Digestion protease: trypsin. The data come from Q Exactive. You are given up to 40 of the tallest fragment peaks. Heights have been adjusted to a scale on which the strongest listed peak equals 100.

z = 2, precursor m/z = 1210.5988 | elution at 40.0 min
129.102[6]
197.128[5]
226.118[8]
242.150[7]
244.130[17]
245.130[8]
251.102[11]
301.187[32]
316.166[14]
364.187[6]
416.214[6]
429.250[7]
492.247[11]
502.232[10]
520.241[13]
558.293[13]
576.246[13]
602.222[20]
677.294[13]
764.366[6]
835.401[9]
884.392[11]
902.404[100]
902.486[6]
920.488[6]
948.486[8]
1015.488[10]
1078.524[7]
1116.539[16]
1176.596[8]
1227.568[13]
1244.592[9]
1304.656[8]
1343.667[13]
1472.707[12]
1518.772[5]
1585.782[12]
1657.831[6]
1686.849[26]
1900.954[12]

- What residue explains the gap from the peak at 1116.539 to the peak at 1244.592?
  The gap comes to 128.053. The residue that fits is glutamine (Q), residue mass 128.059.

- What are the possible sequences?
  1. KDEFPFALEVQTLPQTC[+57.0215]DGPK (0.99)

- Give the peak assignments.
    129.10 y1-H2O
  226.12 b2-H2O
  244.13 b2
  245.13 int FP
  301.19 y3
  316.17 int PFA
  416.21 y4
  429.25 int PFAL
  492.25 a4
  502.23 b4-H2O
  520.24 b4
  558.29 int PFALE
  576.25 y5
  602.22 int PQTC[+57.0215]D
  677.29 y6
  764.37 b6
  835.40 b7
  884.39 y8-H2O
  902.40 y8
  920.49 a8
  948.49 b8
  1015.49 y9
  1116.54 y10
  1176.60 b10
  1227.57 y11-NH3
  1244.59 y11
  1304.66 b11
  1343.67 y12
  1472.71 y13
  1585.78 y14
  1900.95 y17

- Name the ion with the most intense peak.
  The peak at m/z 902.404 is the ion y8, which here means the last 8 residues (PQTCDGPK), charge 1+.